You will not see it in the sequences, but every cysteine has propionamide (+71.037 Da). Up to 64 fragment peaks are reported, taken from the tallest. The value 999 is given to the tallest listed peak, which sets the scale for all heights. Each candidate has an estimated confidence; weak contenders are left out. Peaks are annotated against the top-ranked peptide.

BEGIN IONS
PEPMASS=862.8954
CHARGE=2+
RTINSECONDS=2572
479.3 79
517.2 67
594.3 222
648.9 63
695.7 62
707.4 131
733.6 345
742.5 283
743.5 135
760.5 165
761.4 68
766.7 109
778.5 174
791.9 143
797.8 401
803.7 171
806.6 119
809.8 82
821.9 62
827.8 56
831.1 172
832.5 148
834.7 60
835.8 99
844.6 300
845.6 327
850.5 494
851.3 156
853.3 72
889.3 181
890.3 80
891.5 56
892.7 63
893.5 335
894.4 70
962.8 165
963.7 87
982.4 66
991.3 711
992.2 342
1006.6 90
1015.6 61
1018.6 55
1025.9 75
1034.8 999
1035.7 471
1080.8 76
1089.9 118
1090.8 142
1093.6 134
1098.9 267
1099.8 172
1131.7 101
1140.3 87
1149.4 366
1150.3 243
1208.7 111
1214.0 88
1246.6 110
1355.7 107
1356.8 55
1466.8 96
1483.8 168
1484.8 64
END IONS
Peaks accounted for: y4+ at 479.3; b4+ at 517.2; y5+ at 594.3; y6+ at 707.4; y13-H2O++ at 733.6; y13++ at 742.5; y7-H2O+ at 760.5; y7+ at 778.5; y14++ at 806.6; b7+ at 832.5; y8+ at 893.5; y8+ isotope at 894.4; y9+ at 1006.6; b9+ at 1018.6; y10+ at 1093.6; b10+ at 1131.7; y11+ at 1208.7; b11+ at 1246.6; y12+ at 1355.7; y12+ isotope at 1356.8; y13-NH3+ at 1466.8; y13+ at 1483.8; y13+ isotope at 1484.8
ID: IQQM(+15.99)DSIDALDSMNK (0.99)
Monoisotopic mass: 1723.7757 Da; Error: +0.3 ppm; Observed mass: 1723.776 Da

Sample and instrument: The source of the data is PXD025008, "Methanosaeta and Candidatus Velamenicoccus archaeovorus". Conditions of this sample: run type: fraction series; organism: Methanosaeta and Candidatus Velamenicoccus archaeovorus (enrichment culture); material: cells; medium: methanogenic medium with limonene as carbon source; extract: 10 000 S pellet (10kS cells); fraction: gel slice 04. Cleavage enzyme: trypsin. These are CID spectra acquired on LTQ Orbitrap Velos. Fragments were measured at unit resolution, so match them within 0.5 m/z.